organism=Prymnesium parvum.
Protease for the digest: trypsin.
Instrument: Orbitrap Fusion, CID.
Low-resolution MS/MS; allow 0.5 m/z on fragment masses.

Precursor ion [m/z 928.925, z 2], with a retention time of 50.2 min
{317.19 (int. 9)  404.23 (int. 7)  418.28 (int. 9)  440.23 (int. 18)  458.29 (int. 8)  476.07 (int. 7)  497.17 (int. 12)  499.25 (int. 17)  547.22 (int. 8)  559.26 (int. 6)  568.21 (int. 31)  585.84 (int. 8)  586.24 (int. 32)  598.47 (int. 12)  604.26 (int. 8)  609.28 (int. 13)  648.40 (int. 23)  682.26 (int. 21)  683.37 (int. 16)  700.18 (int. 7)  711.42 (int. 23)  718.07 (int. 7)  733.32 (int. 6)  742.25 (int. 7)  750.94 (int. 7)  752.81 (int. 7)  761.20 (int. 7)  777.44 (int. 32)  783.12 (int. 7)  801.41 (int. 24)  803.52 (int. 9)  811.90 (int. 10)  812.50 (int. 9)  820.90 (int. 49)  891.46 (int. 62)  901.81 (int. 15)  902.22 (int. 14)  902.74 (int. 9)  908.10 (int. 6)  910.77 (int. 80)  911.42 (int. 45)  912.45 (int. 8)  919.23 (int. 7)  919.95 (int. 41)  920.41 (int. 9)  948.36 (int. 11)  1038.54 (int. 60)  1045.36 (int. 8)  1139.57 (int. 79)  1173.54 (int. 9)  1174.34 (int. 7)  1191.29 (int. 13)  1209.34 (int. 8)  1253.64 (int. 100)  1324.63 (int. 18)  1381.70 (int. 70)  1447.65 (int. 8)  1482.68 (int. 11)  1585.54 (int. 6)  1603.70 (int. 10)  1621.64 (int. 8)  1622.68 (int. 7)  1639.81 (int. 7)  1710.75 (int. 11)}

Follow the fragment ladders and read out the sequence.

The precursor m/z of 928.925 at charge 2+ translates to a neutral mass of 1855.835 Da.

y-ion ladder, read starting at the C-terminus, from H2O plus a proton (19.018):
y? 317.19: +298.17 = a gap that this step does not resolve
y? 418.28: +101.09 = T
y? 547.22: +128.94 = E
y? 648.40: +101.18 = T
y? 777.44: +129.04 = E
y? 891.46: +114.02 = N
y? 1038.54: +147.08 = F
y? 1139.57: +101.03 = T
y? 1253.64: +114.07 = N
y? 1324.63: +70.99 = A
y? 1381.70: +57.07 = G
y? 1482.68: +100.98 = T
End of the y ladder to MH+: 374.16 = a gap that this step does not resolve

With a proton (1.007) as the starting point, the b ladder from the N-terminus reads:
b? 604.26: +603.25 = a gap that this step does not resolve
b? 1639.81: +1035.55 = a gap that this step does not resolve
b? 1710.75: +70.94 = A
Mass difference, last b ion to MH+ minus H2O: 128.08 = K/Q

b 1639.81 plus y 317.19 differs from the neutral mass plus two protons by 99.15 = V

The steps fix [374.16]TGANTFNETETVA(K/Q), where a mass stands for residues that they leave open.

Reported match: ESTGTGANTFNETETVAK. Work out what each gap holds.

ESTG accounts for the 374.16 gap (calc. 374.144).
Whole peptide: calculated 1855.844 Da, measured 1855.835.

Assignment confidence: 0.99
Fragment annotation: y3 317.19 | y4 418.28 | b5-H2O 458.29 | y5 547.22 | b7-H2O 586.24 | b7 604.26 | y6 648.40 | b8-H2O 700.18 | y7 777.44 | b9-H2O 801.41 | y16-H2O 2+ 811.90 | y16 2+ 820.90 | y8 891.46 | prec-H2O 2+ 919.95 | b10-H2O 948.36 | y9 1038.54 | y10 1139.57 | y11 1253.64 | y12 1324.63 | y13 1381.70 | y14 1482.68 | b16-H2O 1621.64 | b16 1639.81 | b17 1710.75